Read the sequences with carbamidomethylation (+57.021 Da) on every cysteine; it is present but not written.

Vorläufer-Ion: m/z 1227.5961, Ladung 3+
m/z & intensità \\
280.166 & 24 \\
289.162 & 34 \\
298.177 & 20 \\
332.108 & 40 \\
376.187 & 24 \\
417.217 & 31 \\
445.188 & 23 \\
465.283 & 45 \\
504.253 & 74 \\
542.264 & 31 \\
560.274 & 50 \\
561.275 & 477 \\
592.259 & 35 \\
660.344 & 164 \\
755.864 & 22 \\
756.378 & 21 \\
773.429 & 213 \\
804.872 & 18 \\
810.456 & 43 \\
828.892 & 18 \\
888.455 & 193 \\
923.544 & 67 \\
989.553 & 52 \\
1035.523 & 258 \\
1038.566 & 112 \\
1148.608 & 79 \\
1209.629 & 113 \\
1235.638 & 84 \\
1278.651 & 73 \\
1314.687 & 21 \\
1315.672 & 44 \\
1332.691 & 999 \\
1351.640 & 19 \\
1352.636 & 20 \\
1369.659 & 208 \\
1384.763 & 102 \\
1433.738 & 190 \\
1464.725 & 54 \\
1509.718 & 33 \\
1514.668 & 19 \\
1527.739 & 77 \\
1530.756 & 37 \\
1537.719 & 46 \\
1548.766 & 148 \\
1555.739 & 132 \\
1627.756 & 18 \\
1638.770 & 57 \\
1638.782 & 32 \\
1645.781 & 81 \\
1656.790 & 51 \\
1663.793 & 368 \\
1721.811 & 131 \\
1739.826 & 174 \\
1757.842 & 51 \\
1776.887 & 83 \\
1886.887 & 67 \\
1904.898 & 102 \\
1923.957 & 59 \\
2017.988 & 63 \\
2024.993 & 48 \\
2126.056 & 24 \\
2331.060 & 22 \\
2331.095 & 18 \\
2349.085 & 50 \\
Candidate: LLTHPTFIDGNCWTTFIDDTPSLFDLVGSQNR
Estimated confidence: high, 99%
Chemical formula: C165H246N42O52S
Theoretical neutral mass: 3679.7617 Da
Precursor mass error: +1.3 ppm
Matched intensity: 89%
Backbone bonds with an ion: 25 of 31
From protein: Pyruvate carboxylase (SMACR_05967, A0A8S8ZUM7)
Neutral mass: 3679.766 Da
Termini: one end was not made by the enzyme
Residues whose order the peaks leave open: L1-H4, P5-T6, G10-N11, N31-R32
Fragment matches: 280.166 int PSL-H2O, 289.162 y2, 298.177 int PSL, 332.108 int DDT, 376.187 int FID, 417.217 y3, 465.283 b4, 504.253 y4, 560.274 int PSLFD, 561.275 y5, 660.344 y6, 773.429 y7, 810.456 b7, 828.892 b14^2, 888.455 y8, 923.544 b8, 1035.523 y9, 1038.566 b9, 1148.608 y10, 1209.629 b11, 1235.638 y11, 1314.687 y12-H2O, 1315.672 y12-NH3, 1332.691 y12, 1351.640 b12-H2O, 1352.636 b12-NH3, 1369.659 b12, 1433.738 y13, 1509.718 y26^2, 1527.739 a13, 1530.756 y14-H2O, 1537.719 b13-H2O, 1548.766 y14, 1555.739 b13, 1638.770 b14-H2O, 1645.781 y15-H2O, 1656.790 b14, 1663.793 y15, 1739.826 b15-H2O, 1757.842 b15, 1776.887 y16, 1886.887 b16-H2O, 1904.898 b16, 1923.957 y17, 2017.988 b17, 2024.993 y18, 2126.056 y19, 2331.060 b20-H2O, 2349.085 b20

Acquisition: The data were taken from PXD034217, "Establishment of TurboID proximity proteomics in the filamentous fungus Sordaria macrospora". The sample was prepared from Sordaria macrospora. The study establishes TurboID-based proximity labeling (BioID) in the filamentous fungus Sordaria macrospora, using the STRIPAK complex interactor SCI1 as bait. Four biological replicates of a deletion strain complemented with SCI1-TurboID and four of a control strain expressing free TurboID were biotin-boosted, and biotinylated proteins were affinity-enriched and quantified label-free. The protease used was trypsin. Data were collected on Q Exactive HF. Where isotope peaks gave a fragment's charge, it was converted to its singly charged m/z.